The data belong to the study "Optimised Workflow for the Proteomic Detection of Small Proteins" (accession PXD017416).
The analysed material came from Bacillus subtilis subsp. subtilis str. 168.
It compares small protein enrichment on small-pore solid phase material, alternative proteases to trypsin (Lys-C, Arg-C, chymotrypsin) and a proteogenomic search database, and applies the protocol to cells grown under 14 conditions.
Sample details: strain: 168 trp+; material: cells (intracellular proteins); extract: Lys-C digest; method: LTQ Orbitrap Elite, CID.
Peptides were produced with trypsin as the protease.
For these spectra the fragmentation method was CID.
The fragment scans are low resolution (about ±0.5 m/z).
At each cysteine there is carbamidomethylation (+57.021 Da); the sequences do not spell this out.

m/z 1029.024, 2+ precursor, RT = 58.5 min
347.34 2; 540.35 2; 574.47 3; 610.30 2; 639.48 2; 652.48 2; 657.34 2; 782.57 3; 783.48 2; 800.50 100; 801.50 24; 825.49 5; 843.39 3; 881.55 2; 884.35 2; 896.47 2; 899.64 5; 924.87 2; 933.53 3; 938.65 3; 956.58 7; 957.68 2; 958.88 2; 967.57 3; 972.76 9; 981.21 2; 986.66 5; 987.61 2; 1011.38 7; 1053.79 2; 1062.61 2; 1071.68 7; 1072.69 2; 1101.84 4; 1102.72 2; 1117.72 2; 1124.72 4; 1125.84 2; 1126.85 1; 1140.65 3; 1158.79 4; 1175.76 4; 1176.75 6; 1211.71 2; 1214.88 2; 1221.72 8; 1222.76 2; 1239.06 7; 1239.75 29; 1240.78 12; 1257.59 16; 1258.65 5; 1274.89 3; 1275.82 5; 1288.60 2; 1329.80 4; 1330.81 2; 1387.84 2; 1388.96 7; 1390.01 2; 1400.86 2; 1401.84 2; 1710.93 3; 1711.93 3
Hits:
1. SVEELVADLDSVPENIRTA (99%)
Share of listed intensity explained: 70% | Backbone bonds with an ion: 9 of 18 | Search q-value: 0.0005 | Protein's organism: Bacillus subtilis | Observed mass: 2056.033 Da
Marked peaks:
y3	347.34
y5	574.47
y7	800.50
y8	899.64
y9	986.66
y11	1214.88
y12	1329.80
b6	657.34
b8	843.39
b9	956.58
b10	1071.68
b11	1158.79
b12	1257.59
b16	1710.93
y7-H2O	782.57
b5-H2O	540.35
b6-H2O	639.48
b8-H2O	825.49
b9-H2O	938.65
b11-H2O	1140.65
b12-H2O	1239.75
y7 iso1	801.50
b9 iso1	957.68
y9 iso1	987.61
b10 iso1	1072.69
b12-H2O iso1	1240.78
b12 iso1	1258.65
y12 iso1	1330.81
b16 iso1	1711.93